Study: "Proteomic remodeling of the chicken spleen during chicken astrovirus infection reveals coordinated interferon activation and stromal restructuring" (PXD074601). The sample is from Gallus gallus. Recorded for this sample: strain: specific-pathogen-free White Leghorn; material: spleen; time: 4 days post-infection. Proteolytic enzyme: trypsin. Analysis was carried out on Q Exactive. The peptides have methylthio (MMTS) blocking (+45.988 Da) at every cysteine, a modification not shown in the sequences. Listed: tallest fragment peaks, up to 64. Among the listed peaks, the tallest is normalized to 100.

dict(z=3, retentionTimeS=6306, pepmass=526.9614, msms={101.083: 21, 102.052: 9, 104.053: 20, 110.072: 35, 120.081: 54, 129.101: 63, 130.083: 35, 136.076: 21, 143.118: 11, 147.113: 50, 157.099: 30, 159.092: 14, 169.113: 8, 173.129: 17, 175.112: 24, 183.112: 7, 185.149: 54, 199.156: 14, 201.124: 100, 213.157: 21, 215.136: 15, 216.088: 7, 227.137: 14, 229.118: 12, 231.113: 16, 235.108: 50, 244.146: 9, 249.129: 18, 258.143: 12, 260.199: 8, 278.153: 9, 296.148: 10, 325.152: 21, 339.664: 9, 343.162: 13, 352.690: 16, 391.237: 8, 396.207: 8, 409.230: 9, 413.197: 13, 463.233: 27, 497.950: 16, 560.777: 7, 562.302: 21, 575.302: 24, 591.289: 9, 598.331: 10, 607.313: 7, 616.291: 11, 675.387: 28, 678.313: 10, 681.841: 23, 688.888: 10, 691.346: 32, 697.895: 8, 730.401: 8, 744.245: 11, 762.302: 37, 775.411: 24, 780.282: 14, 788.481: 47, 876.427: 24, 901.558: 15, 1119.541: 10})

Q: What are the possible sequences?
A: SPENLHLLLVGMQK - very high, 99%

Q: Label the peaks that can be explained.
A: 104.053 is immonium M; 110.072 is immonium H; 129.101 is y1-H2O; 147.113 is y1; 157.099 is a2; 258.143 is y2-NH3; 339.664 is b6^2+; 396.207 is b7^2+; 463.233 is y4; 497.950 is y13^3+; 562.302 is y5; 591.289 is PENLH internal; 675.387 is y6; 678.313 is b6; 688.888 is y12-H2O^2+; 697.895 is y12^2+; 901.558 is y8